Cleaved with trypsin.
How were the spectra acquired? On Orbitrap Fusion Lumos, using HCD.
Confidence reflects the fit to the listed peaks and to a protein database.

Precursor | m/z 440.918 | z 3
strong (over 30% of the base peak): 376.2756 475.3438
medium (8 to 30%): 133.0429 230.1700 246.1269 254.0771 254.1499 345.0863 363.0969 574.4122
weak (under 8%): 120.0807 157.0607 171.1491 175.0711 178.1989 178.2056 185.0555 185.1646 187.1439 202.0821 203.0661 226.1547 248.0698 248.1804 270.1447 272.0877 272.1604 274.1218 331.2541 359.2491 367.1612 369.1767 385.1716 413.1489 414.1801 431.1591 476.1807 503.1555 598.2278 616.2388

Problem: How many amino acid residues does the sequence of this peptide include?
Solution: It contains 10 residues.

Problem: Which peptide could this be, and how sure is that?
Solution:
#1 DSC[+57.0215]IGTLVVK[+229.1629]: 99%

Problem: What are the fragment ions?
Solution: C(cam) immonium = 133.0429 | a2+ = 175.0711 | b2-H2O+ = 185.0555 | b2+ = 203.0661 | intact tag = 230.1700 | int C[+57.0215]I-CO = 246.1269 | int SC[+57.0215] = 248.0698 | int IGT-H2O = 254.1499 | int IGT = 272.1604 | int C[+57.0215]I = 274.1218 | b3-H2O+ = 345.0863 | y1-NH3+ = 359.2491 | b3+ = 363.0969 | y1+ = 376.2756 | y2+ = 475.3438 | b4+ = 476.1807 | y3+ = 574.4122 | b6-H2O+ = 616.2388

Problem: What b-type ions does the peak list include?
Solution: b2, b3 and b4.

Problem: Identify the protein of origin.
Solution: Complement C3 (C3, P01027), residues 557 to 566.

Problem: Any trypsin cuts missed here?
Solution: None present.

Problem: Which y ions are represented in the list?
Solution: y1, y2 and y3.